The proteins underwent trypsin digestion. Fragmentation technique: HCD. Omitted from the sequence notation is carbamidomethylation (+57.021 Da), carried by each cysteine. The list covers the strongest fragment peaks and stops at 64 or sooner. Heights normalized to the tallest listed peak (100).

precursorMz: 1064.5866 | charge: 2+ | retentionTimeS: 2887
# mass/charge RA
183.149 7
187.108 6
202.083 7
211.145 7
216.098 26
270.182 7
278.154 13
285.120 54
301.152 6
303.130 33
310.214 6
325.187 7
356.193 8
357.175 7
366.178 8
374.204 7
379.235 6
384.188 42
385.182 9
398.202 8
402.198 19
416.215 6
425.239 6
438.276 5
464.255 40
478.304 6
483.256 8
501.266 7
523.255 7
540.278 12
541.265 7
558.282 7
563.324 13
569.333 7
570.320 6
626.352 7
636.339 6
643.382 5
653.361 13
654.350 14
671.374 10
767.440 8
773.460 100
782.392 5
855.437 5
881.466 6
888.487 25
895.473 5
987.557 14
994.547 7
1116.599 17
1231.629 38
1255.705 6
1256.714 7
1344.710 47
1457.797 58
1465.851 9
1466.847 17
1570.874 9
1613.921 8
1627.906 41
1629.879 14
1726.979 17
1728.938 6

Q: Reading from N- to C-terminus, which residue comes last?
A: K, that is, lysine.

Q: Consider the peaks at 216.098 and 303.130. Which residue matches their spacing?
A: The residue matching the gap of 87.032 is serine (S), residue mass 87.032.

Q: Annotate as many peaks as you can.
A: 773.460 (y7); 1457.797 (y13); 285.120 (b3-H2O); 1344.710 (y12); 384.188 (b4-H2O); 1627.906 (y15); 464.255 (y4); 1231.629 (y11); 303.130 (b3); 216.098 (b2); 888.487 (y8); 402.198 (b4); 1726.979 (y16); 1116.599 (y10); 654.350 (b7-NH3); 987.557 (y9); 653.361 (b7-H2O); 278.154 (y2); 563.324 (y5); 540.278 (b6-H2O); 671.374 (b7); 1570.874 (y14); 483.256 (b5-H2O); 541.265 (b6-NH3); 202.083 (int. NS); 211.145 (int. PL); 501.266 (b5); 183.149 (int. PL-CO); 374.204 (a4); 270.182 (int. VGI); 310.214 (int. PLV); 187.108 (int. SV); 301.152 (int. NSV); 425.239 (int. VDPL); 643.382 (a7)

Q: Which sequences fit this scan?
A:
1) TNSVVGILLDEVDPLVSVMK (confidence 0.99)

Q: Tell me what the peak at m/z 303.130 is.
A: It is b3 at m/z 303.130: the first 3 residues (TNS), charge 1+.

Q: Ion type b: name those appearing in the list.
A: b2, b3, b4, b5 and b7.

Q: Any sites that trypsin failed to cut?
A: None.